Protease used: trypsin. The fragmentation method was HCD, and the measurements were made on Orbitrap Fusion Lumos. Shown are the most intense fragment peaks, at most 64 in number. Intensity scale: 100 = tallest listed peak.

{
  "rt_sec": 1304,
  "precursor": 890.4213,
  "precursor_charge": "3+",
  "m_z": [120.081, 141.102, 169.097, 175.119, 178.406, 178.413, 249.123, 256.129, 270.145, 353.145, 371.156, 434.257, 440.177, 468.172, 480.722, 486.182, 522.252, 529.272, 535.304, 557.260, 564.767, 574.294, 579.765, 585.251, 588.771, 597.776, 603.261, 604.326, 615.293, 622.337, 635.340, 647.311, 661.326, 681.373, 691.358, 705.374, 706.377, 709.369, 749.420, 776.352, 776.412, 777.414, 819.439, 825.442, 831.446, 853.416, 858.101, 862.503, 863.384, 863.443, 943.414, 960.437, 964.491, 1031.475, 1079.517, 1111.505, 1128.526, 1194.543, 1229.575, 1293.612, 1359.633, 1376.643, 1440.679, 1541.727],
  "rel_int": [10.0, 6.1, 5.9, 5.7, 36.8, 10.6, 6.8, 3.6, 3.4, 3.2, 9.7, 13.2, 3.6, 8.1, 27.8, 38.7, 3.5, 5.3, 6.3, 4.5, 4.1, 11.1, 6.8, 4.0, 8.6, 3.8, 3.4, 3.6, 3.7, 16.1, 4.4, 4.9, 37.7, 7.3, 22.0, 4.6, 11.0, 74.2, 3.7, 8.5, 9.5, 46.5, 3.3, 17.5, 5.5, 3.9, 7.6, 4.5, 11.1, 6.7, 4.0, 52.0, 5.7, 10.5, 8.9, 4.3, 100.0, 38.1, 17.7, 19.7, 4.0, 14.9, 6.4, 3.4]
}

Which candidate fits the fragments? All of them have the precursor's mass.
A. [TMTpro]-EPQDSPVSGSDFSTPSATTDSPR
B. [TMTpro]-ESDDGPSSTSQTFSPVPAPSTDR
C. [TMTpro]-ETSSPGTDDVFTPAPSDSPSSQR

C
How many b and y ions match? 2 for A, 2 for B and 24 for C.

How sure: 99%
Fragment annotation:
| m/z | ion |
|---|---|
| 120.081 | immonium F |
| 141.102 | int PA-CO |
| 169.097 | int PA |
| 175.119 | y1 |
| 249.123 | int FT |
| 256.129 | int PGT |
| 270.145 | int TPA |
| 371.156 | int PGTD |
| 434.257 | b1 |
| 480.722 | y9++ |
| 486.182 | int PGTDD |
| 535.304 | b2 |
| 564.767 | y11++ |
| 574.294 | y5 |
| 585.251 | int PGTDDV |
| 604.326 | b3-H2O |
| 615.293 | y12++ |
| 622.337 | b3 |
| 661.326 | y6 |
| 681.373 | a4 |
| 691.358 | b4-H2O |
| 709.369 | b4 |
| 776.352 | y7 |
| 863.384 | y8 |
| 863.443 | b6 |
| 943.414 | y9-NH3 |
| 960.437 | y9 |
| 964.491 | b7 |
| 1031.475 | y10 |
| 1079.517 | b8 |
| 1111.505 | y11-NH3 |
| 1128.526 | y11 |
| 1194.543 | b9 |
| 1229.575 | y12 |
| 1293.612 | b10 |
| 1376.643 | y13 |
| 1440.679 | b11 |
| 1541.727 | b12 |